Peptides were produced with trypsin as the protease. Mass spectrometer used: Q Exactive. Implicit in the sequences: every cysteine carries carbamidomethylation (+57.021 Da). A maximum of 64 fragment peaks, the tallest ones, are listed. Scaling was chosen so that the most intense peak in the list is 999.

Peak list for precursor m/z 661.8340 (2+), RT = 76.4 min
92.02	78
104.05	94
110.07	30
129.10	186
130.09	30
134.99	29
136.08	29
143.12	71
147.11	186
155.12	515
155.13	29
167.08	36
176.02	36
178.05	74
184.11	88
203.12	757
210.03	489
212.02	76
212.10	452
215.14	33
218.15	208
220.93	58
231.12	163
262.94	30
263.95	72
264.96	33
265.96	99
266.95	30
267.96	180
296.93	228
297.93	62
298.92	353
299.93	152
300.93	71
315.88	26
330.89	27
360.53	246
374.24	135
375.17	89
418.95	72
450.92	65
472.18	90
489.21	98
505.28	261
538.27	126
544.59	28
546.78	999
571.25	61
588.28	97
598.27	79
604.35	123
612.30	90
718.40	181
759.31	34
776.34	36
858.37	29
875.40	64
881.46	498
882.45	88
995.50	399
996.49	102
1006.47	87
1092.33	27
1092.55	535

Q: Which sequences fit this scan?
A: VMPNYNVMGVAK 0.99

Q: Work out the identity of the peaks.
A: immonium M (104.05) | y1-H2O (129.10) | y1-NH3 (130.09) | immonium Y (136.08) | y1 (147.11) | int PN-CO (184.11) | a2 (203.12) | int PN (212.10) | y2 (218.15) | b2 (231.12) | y4 (374.24) | int PNY (375.17) | int PNYN (489.21) | y5 (505.28) | y10-NH3++ (538.27) | y10++ (546.78) | int PNYNV (588.28) | y6 (604.35) | y11++ (612.30) | y7 (718.40) | y8 (881.46) | y9 (995.50) | y10 (1092.55)

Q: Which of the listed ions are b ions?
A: b2.

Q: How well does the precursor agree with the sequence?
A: The theoretical value, m/z 661.8334, yields a relative error of +0.9 ppm.